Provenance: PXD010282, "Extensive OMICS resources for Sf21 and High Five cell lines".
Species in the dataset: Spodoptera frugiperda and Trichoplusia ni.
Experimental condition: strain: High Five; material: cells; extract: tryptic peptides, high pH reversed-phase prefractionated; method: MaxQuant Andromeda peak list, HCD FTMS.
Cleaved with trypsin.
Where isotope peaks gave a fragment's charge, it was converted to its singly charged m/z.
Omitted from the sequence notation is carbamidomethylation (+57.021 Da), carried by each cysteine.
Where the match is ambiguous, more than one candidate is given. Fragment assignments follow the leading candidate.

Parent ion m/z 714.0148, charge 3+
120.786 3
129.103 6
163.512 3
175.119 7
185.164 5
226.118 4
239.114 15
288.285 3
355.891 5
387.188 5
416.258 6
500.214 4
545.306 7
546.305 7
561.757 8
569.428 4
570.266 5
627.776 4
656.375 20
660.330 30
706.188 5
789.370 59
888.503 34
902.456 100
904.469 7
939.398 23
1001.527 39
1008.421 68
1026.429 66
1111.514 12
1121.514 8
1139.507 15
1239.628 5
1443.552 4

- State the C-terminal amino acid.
  Residue: arginine (R).

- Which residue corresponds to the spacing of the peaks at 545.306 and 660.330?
  Spacing 115.024 -> aspartate (D), residue mass 115.027.

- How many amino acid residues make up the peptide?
  It has 18 residues.

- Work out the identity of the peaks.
  * 175.12 = y(1)
* 239.11 = b(2)
* 416.26 = y(3)
* 545.31 = y(4)
* 570.27 = b(10)++
* 660.33 = y(5)
* 789.37 = y(6)
* 902.46 = y(7)
* 939.40 = b(8)
* 1001.53 = y(8)
* 1008.42 = b(9)-H2O
* 1026.43 = b(9)
* 1111.51 = a(10)
* 1121.51 = b(10)-H2O
* 1139.51 = b(10)

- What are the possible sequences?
  - THFVHDSDSLVLEDELQR 0.99

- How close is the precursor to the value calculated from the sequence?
  The expected m/z is 714.0150, making the error -0.3 ppm.

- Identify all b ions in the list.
  b2, b8, b9 and b10.